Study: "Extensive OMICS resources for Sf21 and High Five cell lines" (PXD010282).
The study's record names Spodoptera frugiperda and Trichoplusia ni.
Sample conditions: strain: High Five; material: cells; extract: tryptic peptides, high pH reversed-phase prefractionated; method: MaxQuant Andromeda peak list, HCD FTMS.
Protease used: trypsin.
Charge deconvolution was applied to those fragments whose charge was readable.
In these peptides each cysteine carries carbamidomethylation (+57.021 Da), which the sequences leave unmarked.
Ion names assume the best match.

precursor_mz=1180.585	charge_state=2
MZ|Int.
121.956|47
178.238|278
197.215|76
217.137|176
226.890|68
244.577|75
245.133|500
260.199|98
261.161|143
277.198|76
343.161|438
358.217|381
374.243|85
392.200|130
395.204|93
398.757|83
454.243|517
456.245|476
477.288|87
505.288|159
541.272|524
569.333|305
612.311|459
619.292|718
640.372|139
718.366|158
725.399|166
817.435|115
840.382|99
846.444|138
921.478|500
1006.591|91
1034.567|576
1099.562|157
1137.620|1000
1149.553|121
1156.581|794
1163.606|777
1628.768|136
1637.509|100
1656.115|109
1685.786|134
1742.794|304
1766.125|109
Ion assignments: y2 +LK at 260.199; y5 +N(deam)DE at 619.292; y6 +V at 718.366; y7 +V at 817.435; y10 +PGQ at 1099.562; y11 +G at 1156.581; y15 at 1628.768; y16 +G at 1685.786; y17 +G at 1742.794; b2 +IM at 245.133; b3 +L at 358.217; b4 +F at 505.288; a2 at 217.137; a4 at 477.288; int LFL at 374.243; int MLF at 392.200
Leading candidate: IMLFLGGPCSQGPGQVVN(deam)DELK
Confidence in the match: 0.90
Modified residues: deamidation on N18
Elemental formula: C103H166N26O33S2
Intensity explained: 35%
Backbone bonds with an ion: 12 of 21
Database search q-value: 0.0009
Measured neutral mass: 2359.155 Da